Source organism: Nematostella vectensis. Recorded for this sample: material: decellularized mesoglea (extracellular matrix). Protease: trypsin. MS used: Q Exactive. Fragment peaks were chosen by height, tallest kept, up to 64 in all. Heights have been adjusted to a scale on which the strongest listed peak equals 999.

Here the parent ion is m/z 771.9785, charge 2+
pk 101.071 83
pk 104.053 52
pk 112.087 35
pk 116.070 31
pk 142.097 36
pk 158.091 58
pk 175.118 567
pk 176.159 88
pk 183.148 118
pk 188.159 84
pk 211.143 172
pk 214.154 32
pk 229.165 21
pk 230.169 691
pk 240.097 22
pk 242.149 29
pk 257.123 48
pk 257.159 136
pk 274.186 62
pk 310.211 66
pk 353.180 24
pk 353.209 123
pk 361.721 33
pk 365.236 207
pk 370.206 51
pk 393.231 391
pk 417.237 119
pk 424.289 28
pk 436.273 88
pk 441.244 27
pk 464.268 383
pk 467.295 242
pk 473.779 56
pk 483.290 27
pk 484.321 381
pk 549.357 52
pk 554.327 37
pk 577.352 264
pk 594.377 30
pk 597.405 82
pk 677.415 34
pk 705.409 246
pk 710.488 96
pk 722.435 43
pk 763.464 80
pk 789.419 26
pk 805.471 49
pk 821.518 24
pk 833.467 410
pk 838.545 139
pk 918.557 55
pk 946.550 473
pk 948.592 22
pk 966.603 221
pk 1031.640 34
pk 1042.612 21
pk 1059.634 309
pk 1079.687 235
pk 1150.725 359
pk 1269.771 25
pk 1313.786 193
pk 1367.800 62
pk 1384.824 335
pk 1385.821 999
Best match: (tmt)-YALQQLIPIVR [very high, 99%]
Elemental formula: C70[13C]4H124N17[15N]O17
Calculated mass: 1541.9496 Da
Backbone bonds with an ion: 9 of 10
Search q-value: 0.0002
Protein match: Aminopeptidase (NEMVEDRAFT_v1g102784, A7S394)
Taxon: Nematostella vectensis
Order not fixed by the main ion series: P8-I9
What each peak is: 230.169: cleaved tag, 175.118: y1, 946.550: b6, 833.467: b5, 393.231: b1, 464.268: b2, 484.321: y4, 1150.725: y10, 1059.634: b7, 577.352: b3, 705.409: b4, 467.295: y4-NH3, 1079.687: y9, 966.603: y8, 365.236: a1, 211.143: int IP, 838.545: y7, 257.159: y2-NH3, 183.148: int IP-CO, 710.488: y6, 436.273: a2, 101.071: imm Q, 597.405: y5, 763.464: precursor-NH3²⁺, 310.211: int PIV, 274.186: y2, 158.091: y1-NH3, 918.557: a6, 549.357: a3, 370.206: int LQQ, 805.471: a5, 257.123: int QQ, 112.087: imm R-NH3, 677.415: a4, 1031.640: a7, 214.154: int LQ-CO, 242.149: int LQ, 441.244: int ALQQ, 483.290: int LQQL, 1269.771: b9, 821.518: y7-NH3, 1042.612: b7-NH3